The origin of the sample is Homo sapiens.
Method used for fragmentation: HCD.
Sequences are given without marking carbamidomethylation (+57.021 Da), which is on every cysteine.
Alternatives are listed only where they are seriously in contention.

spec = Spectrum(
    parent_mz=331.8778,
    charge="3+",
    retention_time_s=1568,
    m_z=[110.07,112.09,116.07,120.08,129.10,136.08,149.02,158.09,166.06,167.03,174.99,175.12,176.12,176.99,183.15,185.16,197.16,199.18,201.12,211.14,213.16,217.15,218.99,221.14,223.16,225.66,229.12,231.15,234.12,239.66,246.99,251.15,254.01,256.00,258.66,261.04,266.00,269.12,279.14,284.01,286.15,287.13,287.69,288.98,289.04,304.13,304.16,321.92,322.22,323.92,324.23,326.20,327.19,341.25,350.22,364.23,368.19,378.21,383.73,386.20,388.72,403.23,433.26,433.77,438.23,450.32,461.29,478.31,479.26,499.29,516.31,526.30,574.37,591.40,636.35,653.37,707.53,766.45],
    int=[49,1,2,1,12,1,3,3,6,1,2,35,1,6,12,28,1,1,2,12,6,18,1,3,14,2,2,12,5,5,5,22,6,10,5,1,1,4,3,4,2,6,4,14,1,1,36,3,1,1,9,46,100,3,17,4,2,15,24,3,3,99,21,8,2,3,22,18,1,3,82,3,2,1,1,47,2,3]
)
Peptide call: KVIHLVER
Estimated confidence: 0.99
Modified residues: none | Formula: C45H80N14O11 | Precursor mass error: -1.5 ppm | Matched intensity: 82% | Backbone bonds with an ion: 7 of 7 | From protein: Large proline-rich protein BAG6 (BAG6, P46379) | Order taken from the database: none
Annotated peaks: 110.07 imm H | 112.09 imm R-NH3 | 158.09 y1-NH3 | 175.12 y1 | 185.16 VI-CO internal | 201.12 VE-CO internal | 211.14 b2-NH3 | 213.16 VI internal | 223.16 IH-CO internal | 229.12 VE internal | 231.15 b4-NH3 2+ | 239.66 b4 2+ | 251.15 IH internal | 258.66 y4 2+ | 286.15 y2-H2O | 287.13 y2-NH3 | 287.69 b5-NH3 2+ | 304.16 y2 | 324.23 b3-NH3 | 326.20 precursor-NH3 3+ | 327.19 y5 2+ | 341.25 b3 | 350.22 VIH internal | 364.23 IHL internal | 383.73 y6 2+ | 386.20 y3-NH3 | 403.23 y3 | 433.26 y7 2+ | 450.32 a4 | 461.29 b4-NH3 | 478.31 b4 | 479.26 HLVE internal | 499.29 y4-NH3 | 516.31 y4 | 574.37 b5-NH3 | 591.40 b5 | 636.35 y5-NH3 | 653.37 y5 | 766.45 y6